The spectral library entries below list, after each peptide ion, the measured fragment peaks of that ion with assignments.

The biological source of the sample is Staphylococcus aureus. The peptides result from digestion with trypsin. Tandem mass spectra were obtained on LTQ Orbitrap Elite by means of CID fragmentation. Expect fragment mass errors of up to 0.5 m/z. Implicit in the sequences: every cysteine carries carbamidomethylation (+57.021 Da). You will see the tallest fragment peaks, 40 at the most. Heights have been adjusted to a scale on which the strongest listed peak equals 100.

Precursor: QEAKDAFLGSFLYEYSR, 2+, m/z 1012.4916
425.29 | 12 y3
554.32 | 17 y4 or b5-H2O
555.30 | 17 b5-NH3
626.41 | 8 b6-NH3
646.31 | 8
717.38 | 18 y5
773.47 | 10 b7-NH3
830.43 | 16 y6
884.13 | 48 y15++
885.37 | 16
886.46 | 21 b8-NH3
903.51 | 8 b8
935.18 | 11
940.55 | 56
941.44 | 11
942.40 | 11
945.06 | 9
947.77 | 8
970.35 | 24
976.07 | 24
976.70 | 65
977.55 | 20 y7
979.92 | 15
986.11 | 34
988.80 | 8
994.77 | 97
995.61 | 23
1003.70 | 57 precursor-H2O++
1064.66 | 19 y8
1065.65 | 8 y8 M+1
1121.54 | 100 y9
1122.67 | 38 y9 M+1
1234.64 | 53 y10
1235.71 | 19 y10 M+1
1381.70 | 35 y11
1382.75 | 11 y11 M+1
1452.92 | 47 y12
1453.90 | 37 y12 M+1
1567.89 | 29 y13
1568.73 | 15 y13 M+1
How sure: high, 99%

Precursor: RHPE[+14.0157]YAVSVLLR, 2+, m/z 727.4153
277.22 | 10 b2-NH3
399.78 | 7
468.74 | 12
518.38 | 22
581.21 | 11 y10++
598.60 | 8
640.58 | 66 b11++ or y11-H2O++
649.48 | 28 y11++
683.59 | 7
689.48 | 13
693.17 | 7
696.84 | 12
697.62 | 41
701.30 | 13
704.18 | 9
705.44 | 34
708.80 | 17
709.64 | 26
710.44 | 16
712.71 | 13
714.91 | 8
717.77 | 12
718.77 | 100 precursor-H2O++
719.45 | 32
757.70 | 12 y7
838.98 | 10
876.31 | 13
883.17 | 12
920.50 | 11 y8
1053.65 | 16 b9
1063.77 | 11 y9
1160.75 | 74 y10
1161.72 | 38 y10 M+1
1166.69 | 17 b10
1196.72 | 10
1251.75 | 8 a11
1279.75 | 26 b11
1280.80 | 16
1297.79 | 48 y11
1298.78 | 34 y11 M+1
How sure: fairly high, 90%